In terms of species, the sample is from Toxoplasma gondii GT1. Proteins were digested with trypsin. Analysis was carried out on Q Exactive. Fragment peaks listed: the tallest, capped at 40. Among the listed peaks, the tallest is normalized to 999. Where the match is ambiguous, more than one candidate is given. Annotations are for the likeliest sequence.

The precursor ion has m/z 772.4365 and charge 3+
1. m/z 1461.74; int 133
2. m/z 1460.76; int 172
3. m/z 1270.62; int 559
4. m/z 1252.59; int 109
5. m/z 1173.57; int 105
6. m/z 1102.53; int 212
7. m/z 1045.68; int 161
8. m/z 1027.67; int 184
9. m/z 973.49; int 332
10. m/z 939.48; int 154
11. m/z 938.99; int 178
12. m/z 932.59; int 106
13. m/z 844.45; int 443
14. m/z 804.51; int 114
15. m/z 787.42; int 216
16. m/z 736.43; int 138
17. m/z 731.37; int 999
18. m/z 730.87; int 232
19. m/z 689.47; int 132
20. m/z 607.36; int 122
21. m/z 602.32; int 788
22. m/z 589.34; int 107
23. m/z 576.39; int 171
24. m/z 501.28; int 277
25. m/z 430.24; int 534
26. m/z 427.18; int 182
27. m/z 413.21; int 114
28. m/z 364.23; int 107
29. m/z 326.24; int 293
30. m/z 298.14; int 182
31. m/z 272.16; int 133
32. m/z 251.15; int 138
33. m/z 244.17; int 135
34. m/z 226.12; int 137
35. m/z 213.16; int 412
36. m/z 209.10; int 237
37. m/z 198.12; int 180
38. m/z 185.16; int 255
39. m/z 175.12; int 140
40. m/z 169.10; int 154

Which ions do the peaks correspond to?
{"175.12": "y1+", "430.24": "y4+", "501.28": "y5+", "602.32": "y6+", "731.37": "y7+", "844.45": "y8+", "973.49": "y9+", "1102.53": "y10+", "1173.57": "y11+", "1270.62": "y12+", "938.99": "y17++", "213.16": "b2+", "326.24": "b3+", "576.39": "b5+", "689.47": "b6+", "804.51": "b7+", "932.59": "b8+", "1045.68": "b9+", "736.43": "b13++", "413.21": "y4-NH3+", "1027.67": "b9-H2O+", "185.16": "a2+", "169.10": "internal PA", "251.15": "internal LH", "298.14": "internal PAE", "364.23": "internal LLH", "427.18": "internal PAEE"}

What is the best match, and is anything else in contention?
VLLLHLDKLPAEELETAPASR
Confidence in the match: 99%